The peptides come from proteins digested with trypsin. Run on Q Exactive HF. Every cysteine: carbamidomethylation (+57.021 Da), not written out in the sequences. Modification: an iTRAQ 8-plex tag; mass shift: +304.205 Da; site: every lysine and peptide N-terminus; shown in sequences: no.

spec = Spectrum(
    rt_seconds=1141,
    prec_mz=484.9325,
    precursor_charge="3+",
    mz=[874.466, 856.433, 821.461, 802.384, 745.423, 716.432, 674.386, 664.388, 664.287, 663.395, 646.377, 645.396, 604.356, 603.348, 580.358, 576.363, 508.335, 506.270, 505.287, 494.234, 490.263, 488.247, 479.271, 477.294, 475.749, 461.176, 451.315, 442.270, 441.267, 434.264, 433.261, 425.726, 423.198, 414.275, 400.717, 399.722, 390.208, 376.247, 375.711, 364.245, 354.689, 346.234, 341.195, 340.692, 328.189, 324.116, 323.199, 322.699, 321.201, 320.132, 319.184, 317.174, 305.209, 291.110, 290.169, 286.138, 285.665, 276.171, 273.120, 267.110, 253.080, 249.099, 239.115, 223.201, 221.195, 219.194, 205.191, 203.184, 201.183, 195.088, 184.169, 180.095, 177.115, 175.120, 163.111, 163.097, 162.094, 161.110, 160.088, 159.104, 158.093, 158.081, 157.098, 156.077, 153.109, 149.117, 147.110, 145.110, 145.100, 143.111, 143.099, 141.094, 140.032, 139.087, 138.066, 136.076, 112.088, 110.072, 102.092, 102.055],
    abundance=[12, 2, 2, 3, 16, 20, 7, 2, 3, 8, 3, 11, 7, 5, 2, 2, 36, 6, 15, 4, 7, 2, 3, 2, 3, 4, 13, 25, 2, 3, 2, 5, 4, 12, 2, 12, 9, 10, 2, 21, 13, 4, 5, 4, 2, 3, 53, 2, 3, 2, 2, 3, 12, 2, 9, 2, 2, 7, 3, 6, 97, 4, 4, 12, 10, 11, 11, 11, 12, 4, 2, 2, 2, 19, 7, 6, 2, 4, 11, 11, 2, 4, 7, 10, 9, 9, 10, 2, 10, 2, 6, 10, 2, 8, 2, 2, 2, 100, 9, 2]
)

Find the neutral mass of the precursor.
The calculation (m/z − 1.00728) × 3 returns 1451.776 Da.

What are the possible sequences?
HHEAAISLDR (99%)

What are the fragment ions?
102.06 = Imm-E | 110.07 = Imm-H | 112.09 = Imm-R-NH3 | 158.09 = y1-NH3 | 175.12 = y1 | 273.12 = y2-NH3 | 290.17 = b2^2 | 354.69 = b3^2 | 390.21 = b4^2 | 414.28 = a1 | 425.73 = b5^2 | 442.27 = b1 | 490.26 = y4 | 506.27 = y9^2 | 603.35 = y5 | 674.39 = y6 | 745.42 = y7 | 874.47 = y8